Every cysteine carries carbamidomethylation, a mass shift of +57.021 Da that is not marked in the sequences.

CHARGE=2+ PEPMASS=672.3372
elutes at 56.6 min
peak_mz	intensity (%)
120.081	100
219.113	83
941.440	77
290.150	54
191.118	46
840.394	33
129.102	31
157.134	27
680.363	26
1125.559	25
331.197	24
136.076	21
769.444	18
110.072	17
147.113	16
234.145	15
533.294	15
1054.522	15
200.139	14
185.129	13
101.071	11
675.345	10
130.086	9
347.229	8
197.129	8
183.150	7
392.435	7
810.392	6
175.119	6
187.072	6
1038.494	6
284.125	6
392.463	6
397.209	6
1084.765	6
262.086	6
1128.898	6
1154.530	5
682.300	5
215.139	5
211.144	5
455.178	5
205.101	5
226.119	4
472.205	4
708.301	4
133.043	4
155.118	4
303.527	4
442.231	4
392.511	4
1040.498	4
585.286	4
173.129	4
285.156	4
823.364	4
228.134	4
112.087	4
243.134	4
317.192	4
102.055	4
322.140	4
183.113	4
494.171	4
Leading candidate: FAAITCFGELSK 0.99
Modified residues: only the fixed ones
Mass error: +0.5 ppm
Matched intensity: 70%
Cleavages seen: 9 of 11
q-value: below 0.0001
From protein: Translational activator gcn1-related (A0A3Q0KMA0)
Precursor neutral mass: 1342.660 Da
Residues whose order the peaks leave open: F1-A2, G8-E9
Explained peaks: imm E 102.055, imm F 120.081, y1-H2O 129.102, y1-NH3 130.086, imm C(cam) 133.043, y1 147.113, internal AI-CO 157.134, internal AI 185.129, internal GE 187.072, a2 191.118, internal IT-H2O 197.129, internal IT 215.139, b2 219.113, y2 234.145, internal EL 243.134, internal TC 262.086, b3 290.150, y3 347.229, internal CFGE 494.171, y5 533.294, y6 680.363, y7-NH3 823.364, y7 840.394, y8 941.440, y9 1054.522, y10 1125.559

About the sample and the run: The sample was sourced from Schistosoma mansoni. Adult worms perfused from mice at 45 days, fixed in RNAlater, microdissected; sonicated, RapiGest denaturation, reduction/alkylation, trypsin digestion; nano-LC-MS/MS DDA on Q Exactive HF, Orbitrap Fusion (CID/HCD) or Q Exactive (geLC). Conditions of this sample: material: esophageal fragment; time: adult, 45 days after mouse infection. Digestion of the proteins employed trypsin.